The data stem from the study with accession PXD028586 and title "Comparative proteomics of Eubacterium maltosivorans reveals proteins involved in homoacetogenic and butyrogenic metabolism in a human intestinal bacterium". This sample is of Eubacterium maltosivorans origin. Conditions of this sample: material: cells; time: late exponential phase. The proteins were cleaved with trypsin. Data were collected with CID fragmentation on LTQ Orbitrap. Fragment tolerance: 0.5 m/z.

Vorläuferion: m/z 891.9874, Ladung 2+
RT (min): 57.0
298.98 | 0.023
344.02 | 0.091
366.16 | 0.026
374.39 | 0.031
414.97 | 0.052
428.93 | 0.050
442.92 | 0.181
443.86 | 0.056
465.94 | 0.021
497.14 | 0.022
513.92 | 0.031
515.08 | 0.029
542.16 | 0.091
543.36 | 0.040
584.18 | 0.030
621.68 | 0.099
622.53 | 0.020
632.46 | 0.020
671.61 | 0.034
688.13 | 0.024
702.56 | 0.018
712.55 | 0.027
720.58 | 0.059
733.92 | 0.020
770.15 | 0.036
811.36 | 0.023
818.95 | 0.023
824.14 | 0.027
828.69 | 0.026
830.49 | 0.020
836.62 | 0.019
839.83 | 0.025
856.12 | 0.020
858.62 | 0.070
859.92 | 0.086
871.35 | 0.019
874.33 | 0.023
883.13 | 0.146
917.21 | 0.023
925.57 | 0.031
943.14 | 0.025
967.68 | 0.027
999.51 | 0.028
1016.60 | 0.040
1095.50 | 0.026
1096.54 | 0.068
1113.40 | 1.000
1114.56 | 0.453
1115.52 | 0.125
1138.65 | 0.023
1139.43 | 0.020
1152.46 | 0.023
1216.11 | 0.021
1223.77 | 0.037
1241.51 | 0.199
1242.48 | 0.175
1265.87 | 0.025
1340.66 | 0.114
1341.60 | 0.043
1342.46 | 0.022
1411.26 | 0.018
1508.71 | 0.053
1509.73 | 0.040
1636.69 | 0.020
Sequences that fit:
1. MIVVVKPGTPEEEVQK, 99%
Modifications: none
Calculated monoisotopic mass: 1781.9597 Da
Precursor mass error: +0.3 ppm
Share of listed intensity explained: 67%
Organism: Eubacterium maltosivorans
Observed mass: 1781.960 Da
Ion assignments:
  1113.40 y10
  1241.51 y11
  621.68 y11 2+
  1340.66 y12
  344.02 b3
  442.92 b4
  542.16 b5
  925.57 b9
  1508.71 b14
  1636.69 b15
  1095.50 y10-H2O
  1096.54 y10-NH3
  883.13 parent-H2O 2+
  443.86 b4 13C
  1114.56 y10 13C
  1242.48 y11 13C
  1341.60 y12 13C
  1509.73 b14 13C